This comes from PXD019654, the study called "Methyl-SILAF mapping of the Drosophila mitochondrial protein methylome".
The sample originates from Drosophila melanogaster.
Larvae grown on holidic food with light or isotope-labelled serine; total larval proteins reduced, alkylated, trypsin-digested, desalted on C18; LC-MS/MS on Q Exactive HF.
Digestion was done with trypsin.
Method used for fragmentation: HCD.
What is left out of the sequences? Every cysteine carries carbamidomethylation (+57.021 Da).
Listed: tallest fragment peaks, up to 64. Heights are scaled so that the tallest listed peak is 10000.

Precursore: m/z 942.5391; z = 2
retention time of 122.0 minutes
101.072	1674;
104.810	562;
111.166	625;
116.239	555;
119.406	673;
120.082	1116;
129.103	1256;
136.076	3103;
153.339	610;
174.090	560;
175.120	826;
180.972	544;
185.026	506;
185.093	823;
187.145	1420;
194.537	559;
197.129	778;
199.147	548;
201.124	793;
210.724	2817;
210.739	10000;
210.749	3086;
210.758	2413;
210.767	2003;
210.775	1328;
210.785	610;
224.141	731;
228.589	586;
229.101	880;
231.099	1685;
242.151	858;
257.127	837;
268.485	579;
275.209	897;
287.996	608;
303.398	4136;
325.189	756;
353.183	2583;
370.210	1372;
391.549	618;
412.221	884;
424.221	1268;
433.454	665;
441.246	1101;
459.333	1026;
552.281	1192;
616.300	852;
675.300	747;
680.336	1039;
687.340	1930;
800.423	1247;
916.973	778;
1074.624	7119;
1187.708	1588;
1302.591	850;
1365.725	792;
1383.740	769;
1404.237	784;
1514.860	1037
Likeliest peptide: QLQAQQIPFLEEAIKK
Chance of being right: 0.90
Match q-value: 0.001
Neutral mass: 1883.064 Da
Peak identities: 101.072 a1, 120.082 F immonium, 129.103 y1-18, 224.141 b2-18, 242.151 b2, 275.209 y2, 353.183 b3-17, 370.210 b3, 424.221 b4-17, 441.246 b4, 459.333 y4, 552.281 b5-17, 616.300 internal-PFLEE, 680.336 b6-17, 687.340 internal-PFLEEA, 1074.624 y9, 1187.708 y10, 1514.860 y13